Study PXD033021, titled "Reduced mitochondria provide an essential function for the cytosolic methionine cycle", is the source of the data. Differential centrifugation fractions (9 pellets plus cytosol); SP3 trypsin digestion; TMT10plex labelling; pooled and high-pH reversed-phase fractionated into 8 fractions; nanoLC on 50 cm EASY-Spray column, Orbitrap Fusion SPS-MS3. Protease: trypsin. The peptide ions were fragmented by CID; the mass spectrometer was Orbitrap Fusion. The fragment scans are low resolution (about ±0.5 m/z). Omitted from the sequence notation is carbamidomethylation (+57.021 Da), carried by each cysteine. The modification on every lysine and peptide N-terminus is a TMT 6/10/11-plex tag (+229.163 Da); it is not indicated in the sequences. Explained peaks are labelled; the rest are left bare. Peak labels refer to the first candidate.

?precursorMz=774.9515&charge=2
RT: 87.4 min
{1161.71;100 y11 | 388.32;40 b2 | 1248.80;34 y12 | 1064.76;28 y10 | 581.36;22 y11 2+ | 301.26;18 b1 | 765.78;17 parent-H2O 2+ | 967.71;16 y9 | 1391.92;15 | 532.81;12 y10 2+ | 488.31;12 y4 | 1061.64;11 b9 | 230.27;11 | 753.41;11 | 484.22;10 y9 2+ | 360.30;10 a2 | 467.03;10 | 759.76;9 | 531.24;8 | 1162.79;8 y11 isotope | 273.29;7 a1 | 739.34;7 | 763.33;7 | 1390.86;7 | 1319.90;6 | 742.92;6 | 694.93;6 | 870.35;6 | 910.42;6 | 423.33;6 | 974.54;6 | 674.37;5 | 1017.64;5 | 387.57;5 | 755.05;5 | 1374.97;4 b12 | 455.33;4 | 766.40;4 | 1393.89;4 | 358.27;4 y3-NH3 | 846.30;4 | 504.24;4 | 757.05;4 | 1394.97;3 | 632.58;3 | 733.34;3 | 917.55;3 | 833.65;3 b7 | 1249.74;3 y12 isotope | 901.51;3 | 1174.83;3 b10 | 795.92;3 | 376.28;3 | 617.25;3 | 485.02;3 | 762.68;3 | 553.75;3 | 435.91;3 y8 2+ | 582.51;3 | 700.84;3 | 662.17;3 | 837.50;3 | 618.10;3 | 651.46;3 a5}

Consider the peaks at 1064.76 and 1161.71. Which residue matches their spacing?
A difference of 96.95 is observed; it matches proline (P), residue mass 97.05.

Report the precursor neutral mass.
Subtract 1.00728 from the m/z and multiply the result by 2: 1547.888 Da.

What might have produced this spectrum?
ASPPPPGVELVTR
Match probability: 99%

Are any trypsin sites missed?
Missed sites: 0.

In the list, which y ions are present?
y4, y8, y9, y10, y11 and y12.